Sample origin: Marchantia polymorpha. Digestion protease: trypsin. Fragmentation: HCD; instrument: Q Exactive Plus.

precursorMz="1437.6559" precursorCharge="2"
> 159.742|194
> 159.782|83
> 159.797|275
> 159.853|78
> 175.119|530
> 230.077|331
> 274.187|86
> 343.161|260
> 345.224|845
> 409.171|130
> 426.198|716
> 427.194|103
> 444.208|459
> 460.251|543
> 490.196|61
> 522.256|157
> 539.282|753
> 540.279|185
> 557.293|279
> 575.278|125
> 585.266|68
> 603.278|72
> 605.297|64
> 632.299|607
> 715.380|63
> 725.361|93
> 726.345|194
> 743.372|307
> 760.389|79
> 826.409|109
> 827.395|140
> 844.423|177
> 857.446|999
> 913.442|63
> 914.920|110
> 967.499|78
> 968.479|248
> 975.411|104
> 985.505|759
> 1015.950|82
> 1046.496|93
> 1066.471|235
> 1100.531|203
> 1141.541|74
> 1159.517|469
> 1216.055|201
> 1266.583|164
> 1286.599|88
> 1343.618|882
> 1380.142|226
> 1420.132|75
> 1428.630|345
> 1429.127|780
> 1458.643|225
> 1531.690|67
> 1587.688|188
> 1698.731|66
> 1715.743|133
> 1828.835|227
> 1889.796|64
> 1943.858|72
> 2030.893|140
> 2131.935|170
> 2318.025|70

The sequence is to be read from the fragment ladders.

At charge 2+, a precursor m/z of 1437.6559 gives a neutral mass of 2873.297 Da.

y series, read from the C-terminus, beginning at water plus a proton (19.018):
y1 175.119: +156.101 = R
y2 274.187: +99.068 = V
y3 345.224: +71.037 = A
y4 460.251: +115.027 = D
y5 575.278: +115.027 = D
y6 632.299: +57.021 = G
y7 760.389: +128.090 = K
y8 857.446: +97.057 = P
y9 985.505: +128.059 = Q
y10 1100.531: +115.026 = D
y(n) 1286.599: +186.068 = a gap that fits W, or A + D, or E + G (order open)
y(n) 1343.618: +57.019 = G
y(n) 1458.643: +115.025 = D
y(n) 1587.688: +129.045 = E
y(n) 1715.743: +128.055 = Q
y(n) 1828.835: +113.092 = L/I
y(n) 1943.858: +115.023 = D
y(n) 2030.893: +87.035 = S
y(n) 2131.935: +101.042 = T
y(n) 2318.025: +186.090 = W
Subtracting the last y ion from MH+: 556.28 = a gap, not read here

Series: b; read from: N-terminus; start: a proton (1.007):
b2 230.077: +229.070 = a gap that fits D + N (order open)
b3 343.161: +113.084 = L/I
b4 444.208: +101.047 = T
b5 557.293: +113.085 = L/I
b6 743.372: +186.079 = W
b7 844.423: +101.051 = T
b(n) 1531.690: +687.267 = a gap, not read here
b(n) 1889.796: +358.106 = a gap, not read here

What the steps support is (229.070 Da)LTLWTSDLQEDG(186.068 Da)DQPKGDDAVR; they leave the rest open. L = Leu or Ile.

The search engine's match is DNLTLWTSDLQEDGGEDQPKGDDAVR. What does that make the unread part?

229.070 Da is DN, whose residues add up to 229.070.
186.068 Da is GE, whose residues add up to 186.064.
Whole peptide: calculated 2873.295 Da, measured 2873.297.

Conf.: 0.99
Annotation:
y(1)	175.119
b(2)	230.077
y(2)	274.187
b(3)	343.161
y(3)	345.224
b(4)-H2O	426.198
b(4)	444.208
y(4)	460.251
internal WTSD	490.196
b(5)-H2O	539.282
b(5)	557.293
y(5)	575.278
y(6)	632.299
a(6)	715.380
b(6)-H2O	725.361
b(6)-NH3	726.345
b(6)	743.372
y(7)	760.389
b(7)-H2O	826.409
b(7)-NH3	827.395
b(7)	844.423
y(8)	857.446
b(8)-H2O	913.442
y(17)++	914.920
y(9)-H2O	967.499
y(9)-NH3	968.479
y(9)	985.505
y(19)++	1015.950
y(20)++	1066.471
y(10)	1100.531
b(10)-H2O	1141.541
y(21)++	1159.517
y(22)++	1216.055
y(23)++	1266.583
y(12)	1286.599
y(13)	1343.618
y(25)++	1380.142
y(14)	1458.643
b(13)	1531.690
y(15)	1587.688
y(16)-NH3	1698.731
y(16)	1715.743
y(17)	1828.835
b(17)	1889.796
y(18)	1943.858
y(19)	2030.893
y(20)	2131.935
y(21)	2318.025